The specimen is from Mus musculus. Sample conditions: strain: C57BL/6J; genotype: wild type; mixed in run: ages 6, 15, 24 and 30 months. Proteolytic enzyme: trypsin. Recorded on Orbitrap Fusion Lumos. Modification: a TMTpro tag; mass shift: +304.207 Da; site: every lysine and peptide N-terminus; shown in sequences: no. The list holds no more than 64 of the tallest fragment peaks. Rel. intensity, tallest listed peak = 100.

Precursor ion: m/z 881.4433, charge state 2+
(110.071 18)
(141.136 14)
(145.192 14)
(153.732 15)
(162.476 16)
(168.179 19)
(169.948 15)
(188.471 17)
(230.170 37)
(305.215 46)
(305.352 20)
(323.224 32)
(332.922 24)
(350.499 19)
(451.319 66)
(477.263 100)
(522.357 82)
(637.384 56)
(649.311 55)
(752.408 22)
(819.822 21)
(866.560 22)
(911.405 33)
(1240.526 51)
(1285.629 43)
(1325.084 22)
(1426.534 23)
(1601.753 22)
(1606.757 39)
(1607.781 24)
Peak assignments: y1 at 451.32 | y2 at 522.36 | y3 at 637.38 | y4 at 752.41 | y9 at 1285.63 | b2 at 477.26 | b4 at 649.31 | b6 at 911.41 | b9 at 1240.53 | intact tag at 305.22
Sequence: GDGDFDVDDAK [99%]
Chemical formula: C63[13C]14H118N14[15N]4O28
Theoretical neutral mass: 1760.8714 Da
Precursor mass error: +0.4 ppm
Bonds covered: 7 of 10
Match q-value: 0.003
Organism: Mus musculus
Specificity: one end was not made by the enzyme